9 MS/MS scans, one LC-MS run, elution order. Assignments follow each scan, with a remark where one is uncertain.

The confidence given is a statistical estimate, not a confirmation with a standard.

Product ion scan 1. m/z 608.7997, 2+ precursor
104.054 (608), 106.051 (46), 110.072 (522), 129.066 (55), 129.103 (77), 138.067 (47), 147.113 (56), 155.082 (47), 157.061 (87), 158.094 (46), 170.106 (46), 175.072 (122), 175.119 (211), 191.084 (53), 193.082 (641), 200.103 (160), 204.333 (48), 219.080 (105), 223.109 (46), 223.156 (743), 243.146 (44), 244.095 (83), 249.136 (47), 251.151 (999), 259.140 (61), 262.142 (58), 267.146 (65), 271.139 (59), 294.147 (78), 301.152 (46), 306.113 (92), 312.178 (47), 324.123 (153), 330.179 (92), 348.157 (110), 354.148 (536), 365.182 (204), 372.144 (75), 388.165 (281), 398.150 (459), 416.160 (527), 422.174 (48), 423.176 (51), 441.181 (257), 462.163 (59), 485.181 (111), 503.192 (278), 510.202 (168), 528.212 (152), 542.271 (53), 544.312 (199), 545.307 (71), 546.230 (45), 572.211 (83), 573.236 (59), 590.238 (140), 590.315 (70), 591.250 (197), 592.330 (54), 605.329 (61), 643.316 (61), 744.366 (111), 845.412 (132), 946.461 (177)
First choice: GAAATTTTTEHR
Reliability: 99%
Elemental formula: C48H81N17O20
Calculated monoisotopic mass: 1215.5844 Da
Intensity explained: 16%
Measured neutral mass: 1215.585 Da
Interpreted peaks:
175.12	y1
312.18	y2
542.27	y4
643.32	y5
744.37	y6
845.41	y7
946.46	y8
129.07	b2
200.10	b3
271.14	b4
158.09	y1-17
243.15	a4
110.07	Imm-H

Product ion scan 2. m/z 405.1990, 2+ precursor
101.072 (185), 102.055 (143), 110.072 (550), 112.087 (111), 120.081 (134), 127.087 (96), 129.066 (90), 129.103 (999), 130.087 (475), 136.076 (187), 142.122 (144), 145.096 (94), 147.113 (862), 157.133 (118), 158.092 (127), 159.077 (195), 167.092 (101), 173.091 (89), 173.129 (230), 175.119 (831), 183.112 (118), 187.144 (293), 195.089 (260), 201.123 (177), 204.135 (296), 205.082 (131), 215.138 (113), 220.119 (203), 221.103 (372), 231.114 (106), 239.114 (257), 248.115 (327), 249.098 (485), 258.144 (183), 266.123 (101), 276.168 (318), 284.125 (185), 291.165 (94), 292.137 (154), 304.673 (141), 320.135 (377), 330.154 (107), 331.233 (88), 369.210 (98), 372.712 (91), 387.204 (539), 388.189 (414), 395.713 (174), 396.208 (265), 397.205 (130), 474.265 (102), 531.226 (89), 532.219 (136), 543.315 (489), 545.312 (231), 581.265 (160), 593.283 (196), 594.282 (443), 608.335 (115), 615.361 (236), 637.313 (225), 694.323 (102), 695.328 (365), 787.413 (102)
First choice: ATGNYAGR
Reliability: 75%
Lower-ranked matches: another sequence or form, 25%
Measured neutral mass: 808.383 Da
Interpreted peaks:
175.12	y1
637.31	y6
173.09	b2
158.09	y1-17
145.10	a2
112.09	Imm-R-17
136.08	Imm-Y

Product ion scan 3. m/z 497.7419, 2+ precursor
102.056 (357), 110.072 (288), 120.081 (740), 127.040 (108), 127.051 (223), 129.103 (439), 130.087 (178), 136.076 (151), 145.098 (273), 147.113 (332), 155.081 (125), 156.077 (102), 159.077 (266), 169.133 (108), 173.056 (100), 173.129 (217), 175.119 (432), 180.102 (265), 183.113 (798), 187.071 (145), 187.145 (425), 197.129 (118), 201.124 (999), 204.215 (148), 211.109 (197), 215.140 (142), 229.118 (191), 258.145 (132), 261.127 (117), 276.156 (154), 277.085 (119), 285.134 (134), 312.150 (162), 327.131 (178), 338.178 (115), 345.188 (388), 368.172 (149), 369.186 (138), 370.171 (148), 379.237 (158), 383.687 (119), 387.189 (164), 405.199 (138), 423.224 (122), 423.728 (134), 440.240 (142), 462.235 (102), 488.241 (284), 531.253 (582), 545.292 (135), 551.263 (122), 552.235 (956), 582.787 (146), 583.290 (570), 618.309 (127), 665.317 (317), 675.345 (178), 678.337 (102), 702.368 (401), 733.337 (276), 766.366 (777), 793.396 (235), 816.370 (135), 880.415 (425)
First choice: EVTIM(+15.99)EEK
Reliability: 99%
Elemental formula: C41H71N9O17S
Calculated monoisotopic mass: 993.4689 Da
Intensity explained: 35%
Measured neutral mass: 993.469 Da
Interpreted peaks:
147.11	y1
276.16	y2
405.20	y3
552.24	y4
665.32	y5
766.37	y6
383.69	y6^2+
229.12	b2
129.10	y1-18
130.09	y1-17
258.15	y2-18
387.19	y3-18
702.37	y6-64
211.11	b2-18
102.06	a1
201.12	a2

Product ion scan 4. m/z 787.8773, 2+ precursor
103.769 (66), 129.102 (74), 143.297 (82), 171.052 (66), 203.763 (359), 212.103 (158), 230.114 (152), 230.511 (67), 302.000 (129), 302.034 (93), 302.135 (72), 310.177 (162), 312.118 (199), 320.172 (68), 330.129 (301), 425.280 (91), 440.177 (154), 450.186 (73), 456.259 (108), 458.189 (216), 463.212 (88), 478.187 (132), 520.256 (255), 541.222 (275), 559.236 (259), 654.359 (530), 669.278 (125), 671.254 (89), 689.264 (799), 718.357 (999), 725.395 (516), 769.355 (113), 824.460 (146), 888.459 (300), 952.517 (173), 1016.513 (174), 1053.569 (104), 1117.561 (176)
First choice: (+42.01)-ADTQTQVAPTPTM(+15.99)R
Reliability: 90%
Elemental formula: C64H107N19O25S
Calculated monoisotopic mass: 1573.7406 Da
Intensity explained: 68%
Measured neutral mass: 1573.740 Da
Interpreted peaks:
520.26	y4
718.36	y6
888.46	y8
1016.51	y9
1117.56	y10
330.13	b3
458.19	b4
559.24	b5
456.26	y4-64
654.36	y6-64
725.40	y7-64
824.46	y8-64
952.52	y9-64
1053.57	y10-64
312.12	b3-18
440.18	b4-18
541.22	b5-18
669.28	b6-18
302.14	a3
212.10	int(TQ-18)
230.11	int(TQ)

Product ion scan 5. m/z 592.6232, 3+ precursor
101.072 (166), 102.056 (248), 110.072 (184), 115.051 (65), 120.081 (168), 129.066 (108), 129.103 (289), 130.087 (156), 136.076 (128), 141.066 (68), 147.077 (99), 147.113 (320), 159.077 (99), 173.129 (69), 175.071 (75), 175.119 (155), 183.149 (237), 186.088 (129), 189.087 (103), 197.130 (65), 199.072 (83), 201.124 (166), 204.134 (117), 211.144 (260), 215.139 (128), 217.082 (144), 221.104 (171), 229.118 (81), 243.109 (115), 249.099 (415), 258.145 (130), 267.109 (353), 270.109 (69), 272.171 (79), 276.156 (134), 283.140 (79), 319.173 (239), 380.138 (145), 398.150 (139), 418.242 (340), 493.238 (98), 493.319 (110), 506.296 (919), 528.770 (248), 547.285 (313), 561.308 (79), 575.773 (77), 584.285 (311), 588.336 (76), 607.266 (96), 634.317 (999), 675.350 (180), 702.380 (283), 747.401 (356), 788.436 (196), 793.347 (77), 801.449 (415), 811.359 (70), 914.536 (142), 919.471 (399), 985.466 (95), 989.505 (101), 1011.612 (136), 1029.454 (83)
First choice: ASEGQGSGLGGQLSEVSGR
Reliability: 90%
Elemental formula: C70H118N24O30
Calculated monoisotopic mass: 1774.8446 Da
Intensity explained: 29%
Measured neutral mass: 1774.848 Da
Interpreted peaks:
175.12	y1
319.17	y3
418.24	y4
547.29	y5
634.32	y6
747.40	y7
989.51	y10
159.08	b2
1029.45	b12
141.07	b2-18
270.11	b3-18
243.11	int(GQG)
258.15	int(SGL)
101.07	Imm-Q
102.06	Imm-E
Looks chimeric with: SSPLVNAALEGK (2+, m/z 593.33): y1 147.11, b2 175.07, y2 204.13, y6 588.34, y7 702.38, y8 801.45, y9 914.54

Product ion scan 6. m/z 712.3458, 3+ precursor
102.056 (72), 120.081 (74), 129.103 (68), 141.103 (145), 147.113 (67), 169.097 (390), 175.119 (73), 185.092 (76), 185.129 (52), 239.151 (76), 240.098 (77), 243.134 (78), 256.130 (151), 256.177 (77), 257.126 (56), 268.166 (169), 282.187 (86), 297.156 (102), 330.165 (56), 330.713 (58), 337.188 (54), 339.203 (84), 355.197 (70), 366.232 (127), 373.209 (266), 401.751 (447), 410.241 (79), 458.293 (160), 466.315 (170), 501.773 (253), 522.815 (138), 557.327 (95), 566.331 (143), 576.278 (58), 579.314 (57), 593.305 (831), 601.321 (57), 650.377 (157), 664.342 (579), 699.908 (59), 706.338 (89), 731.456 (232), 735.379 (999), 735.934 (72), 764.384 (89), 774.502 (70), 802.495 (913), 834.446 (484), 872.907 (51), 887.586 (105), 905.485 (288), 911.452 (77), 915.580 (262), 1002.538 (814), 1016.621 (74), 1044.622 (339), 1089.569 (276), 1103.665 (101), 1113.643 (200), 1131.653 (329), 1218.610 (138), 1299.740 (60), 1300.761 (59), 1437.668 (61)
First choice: QQTPDKPSPNMFYIDPEK
Reliability: 90%
Elemental formula: C95H143N23O31S
Calculated monoisotopic mass: 2134.0041 Da
Intensity explained: 10%
Measured neutral mass: 2134.016 Da
Interpreted peaks:
147.11	y1
373.21	y3
601.32	y5
764.38	y6
911.45	y7
1437.67	y12
257.13	b2
129.10	y1-18
355.20	y3-18
240.10	b2-17
872.91	b15-18^2+
706.34	precursor-18^3+
102.06	Imm-E
120.08	Imm-F

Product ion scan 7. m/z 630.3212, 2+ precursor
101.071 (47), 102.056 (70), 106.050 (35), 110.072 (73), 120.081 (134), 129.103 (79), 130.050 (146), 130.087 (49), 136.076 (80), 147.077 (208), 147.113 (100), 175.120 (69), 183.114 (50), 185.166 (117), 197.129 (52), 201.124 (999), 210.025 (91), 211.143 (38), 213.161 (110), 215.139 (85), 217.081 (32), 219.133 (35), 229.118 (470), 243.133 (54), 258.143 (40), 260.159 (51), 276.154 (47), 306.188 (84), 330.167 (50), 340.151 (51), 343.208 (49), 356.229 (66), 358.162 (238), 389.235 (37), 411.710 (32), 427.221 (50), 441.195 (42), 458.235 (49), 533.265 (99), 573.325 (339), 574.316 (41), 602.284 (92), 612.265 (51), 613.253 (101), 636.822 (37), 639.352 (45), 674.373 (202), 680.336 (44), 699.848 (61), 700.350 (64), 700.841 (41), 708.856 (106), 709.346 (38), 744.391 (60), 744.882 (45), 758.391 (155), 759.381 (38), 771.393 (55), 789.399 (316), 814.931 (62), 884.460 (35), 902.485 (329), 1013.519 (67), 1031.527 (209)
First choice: DLELDTPSIEK
Reliability: 99%
Elemental formula: C54H90N12O22
Calculated monoisotopic mass: 1258.6293 Da
Intensity explained: 57%
Measured neutral mass: 1258.628 Da
Interpreted peaks:
147.11	y1
276.15	y2
573.33	y5
674.37	y6
789.40	y7
902.49	y8
1031.53	y9
229.12	b2
358.16	b3
129.10	y1-18
130.09	y1-17
258.14	y2-18
771.39	y7-18
1013.52	y9-18
340.15	b3-18
201.12	a2
330.17	a3
215.14	int(LE-28)
217.08	int(DT)
243.13	int(LE)
427.22	int(LDTP)
102.06	Imm-E

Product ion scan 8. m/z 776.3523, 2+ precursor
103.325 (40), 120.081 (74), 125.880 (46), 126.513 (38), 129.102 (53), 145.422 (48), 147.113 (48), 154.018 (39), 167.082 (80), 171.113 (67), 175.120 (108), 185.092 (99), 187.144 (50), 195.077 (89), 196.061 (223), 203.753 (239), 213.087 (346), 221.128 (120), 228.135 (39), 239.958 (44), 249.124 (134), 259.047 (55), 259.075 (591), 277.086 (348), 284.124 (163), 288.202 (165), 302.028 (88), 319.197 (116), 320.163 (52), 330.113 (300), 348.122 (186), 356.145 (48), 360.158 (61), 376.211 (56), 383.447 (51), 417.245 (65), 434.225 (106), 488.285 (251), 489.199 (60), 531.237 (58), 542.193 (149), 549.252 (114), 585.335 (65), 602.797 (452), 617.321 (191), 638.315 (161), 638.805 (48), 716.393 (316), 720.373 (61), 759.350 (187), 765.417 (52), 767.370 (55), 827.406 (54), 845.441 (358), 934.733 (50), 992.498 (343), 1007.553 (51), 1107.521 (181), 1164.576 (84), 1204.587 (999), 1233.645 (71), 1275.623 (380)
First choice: EM(+15.99)APDFELDAELR
Reliability: 99%
Elemental formula: C66H102N16O25S
Calculated monoisotopic mass: 1550.6923 Da
Intensity explained: 65%
Measured neutral mass: 1550.690 Da
Interpreted peaks:
175.12	y1
288.20	y2
417.25	y3
488.29	y4
716.39	y6
845.44	y7
992.50	y8
1107.52	y9
1204.59	y10
602.80	y10^2+
1275.62	y11
638.32	y11^2+
277.09	b2
348.12	b3
213.09	b2-64
259.08	b2-18
284.12	b3-64
330.11	b3-18
542.19	b5-18
360.16	int(PDF)
489.20	int(PDFE)
120.08	Imm-F

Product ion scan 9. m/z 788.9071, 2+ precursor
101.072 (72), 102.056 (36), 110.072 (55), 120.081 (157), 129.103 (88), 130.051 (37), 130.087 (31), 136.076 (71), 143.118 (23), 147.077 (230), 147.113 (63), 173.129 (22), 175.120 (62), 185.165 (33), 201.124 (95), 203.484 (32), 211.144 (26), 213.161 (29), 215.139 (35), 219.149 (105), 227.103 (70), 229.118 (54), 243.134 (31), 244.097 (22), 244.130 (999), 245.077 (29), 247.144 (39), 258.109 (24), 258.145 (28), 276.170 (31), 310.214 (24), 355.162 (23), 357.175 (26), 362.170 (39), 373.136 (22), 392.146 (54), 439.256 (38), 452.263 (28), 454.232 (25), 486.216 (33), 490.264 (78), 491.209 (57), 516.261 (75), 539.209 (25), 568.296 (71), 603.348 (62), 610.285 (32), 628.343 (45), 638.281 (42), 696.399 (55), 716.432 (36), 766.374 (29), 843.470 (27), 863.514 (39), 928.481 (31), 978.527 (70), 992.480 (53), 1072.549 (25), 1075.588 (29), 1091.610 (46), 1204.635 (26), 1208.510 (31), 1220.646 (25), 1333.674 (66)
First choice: ELQTIFDTLPPM(+15.99)R
Reliability: 90%
Elemental formula: C70H113N17O22S
Calculated monoisotopic mass: 1575.7967 Da
Intensity explained: 16%
Measured neutral mass: 1575.800 Da
Interpreted peaks:
175.12	y1
516.26	y4
992.48	y8
243.13	b2
452.26	y4-64
454.23	b4-18
568.30	b5-17
102.06	a1
215.14	a2
101.07	Imm-Q
120.08	Imm-F

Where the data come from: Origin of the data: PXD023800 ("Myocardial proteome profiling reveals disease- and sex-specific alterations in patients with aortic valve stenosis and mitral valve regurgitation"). The biological material was derived from Homo sapiens. Conditions of this sample: run type: pooled QC; method: Q Exactive HF-X, label-free data-dependent acquisition, unfractionated. Proteins were proteolysed with trypsin. Method used for fragmentation: HCD.